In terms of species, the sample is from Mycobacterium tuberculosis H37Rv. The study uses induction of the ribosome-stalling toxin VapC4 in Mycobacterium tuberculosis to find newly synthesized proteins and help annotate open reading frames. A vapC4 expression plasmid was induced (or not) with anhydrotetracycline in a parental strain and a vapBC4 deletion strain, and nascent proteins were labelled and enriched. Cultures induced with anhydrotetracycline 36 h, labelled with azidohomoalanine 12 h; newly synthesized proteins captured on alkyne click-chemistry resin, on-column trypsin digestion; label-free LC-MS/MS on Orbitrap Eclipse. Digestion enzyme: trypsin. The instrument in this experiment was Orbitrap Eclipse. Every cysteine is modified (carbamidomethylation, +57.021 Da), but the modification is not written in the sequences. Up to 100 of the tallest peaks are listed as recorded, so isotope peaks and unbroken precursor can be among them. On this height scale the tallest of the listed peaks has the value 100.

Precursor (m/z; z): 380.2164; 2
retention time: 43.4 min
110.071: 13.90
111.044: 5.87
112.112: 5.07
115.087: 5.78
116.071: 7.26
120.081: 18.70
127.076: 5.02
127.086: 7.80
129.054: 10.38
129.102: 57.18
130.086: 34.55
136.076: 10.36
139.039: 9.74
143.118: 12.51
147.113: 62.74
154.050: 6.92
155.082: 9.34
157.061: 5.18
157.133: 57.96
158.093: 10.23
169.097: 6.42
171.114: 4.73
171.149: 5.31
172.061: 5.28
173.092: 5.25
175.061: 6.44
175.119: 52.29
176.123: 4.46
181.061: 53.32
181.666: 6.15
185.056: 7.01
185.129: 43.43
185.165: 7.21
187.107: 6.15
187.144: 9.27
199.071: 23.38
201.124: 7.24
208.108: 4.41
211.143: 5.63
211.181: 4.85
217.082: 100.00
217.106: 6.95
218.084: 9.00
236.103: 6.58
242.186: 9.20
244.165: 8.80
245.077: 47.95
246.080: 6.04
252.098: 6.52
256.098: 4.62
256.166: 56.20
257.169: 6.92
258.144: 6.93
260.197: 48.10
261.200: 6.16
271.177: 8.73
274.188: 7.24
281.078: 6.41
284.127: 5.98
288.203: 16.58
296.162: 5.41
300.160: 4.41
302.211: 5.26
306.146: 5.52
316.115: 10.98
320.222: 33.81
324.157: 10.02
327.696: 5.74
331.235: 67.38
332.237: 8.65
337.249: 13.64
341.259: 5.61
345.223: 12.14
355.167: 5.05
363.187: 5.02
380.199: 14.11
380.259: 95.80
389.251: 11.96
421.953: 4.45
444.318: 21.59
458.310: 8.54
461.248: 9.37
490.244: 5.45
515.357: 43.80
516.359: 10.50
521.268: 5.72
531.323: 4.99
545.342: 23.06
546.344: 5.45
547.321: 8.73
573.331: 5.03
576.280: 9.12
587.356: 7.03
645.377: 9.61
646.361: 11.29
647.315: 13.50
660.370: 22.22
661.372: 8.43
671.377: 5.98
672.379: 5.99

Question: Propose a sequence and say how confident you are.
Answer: DEAIALK (very strong)

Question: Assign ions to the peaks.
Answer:
| m/z | ion |
|---|---|
| 129.102 | y1-H2O |
| 130.086 | y1-NH3 |
| 147.113 | y1 |
| 217.082 | a2 |
| 218.084 | a2 M+1 |
| 242.186 | y2-H2O |
| 245.077 | b2 |
| 246.080 | b2 M+1 |
| 256.166 | int(AIA) |
| 257.169 | int(AIA) M+1 |
| 260.197 | y2 |
| 261.200 | y2 M+1 |
| 316.115 | b3 |
| 331.235 | y3 |
| 332.237 | y3 M+1 |
| 444.318 | y4 |
| 515.357 | y5 |
| 516.359 | y5 M+1 |

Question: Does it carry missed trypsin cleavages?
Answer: No missed cleavages.

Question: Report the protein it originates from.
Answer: Cyclopropane mycolic acid synthase 2 (cmaA2, P9WPB5), residues 263 to 269.

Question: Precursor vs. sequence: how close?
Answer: Theoretical m/z = 380.2160, thus error = +1.1 ppm.

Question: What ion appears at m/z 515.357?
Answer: Ion y5 is the peak at m/z 515.357: the last 5 residues (AIALK), charge 1+.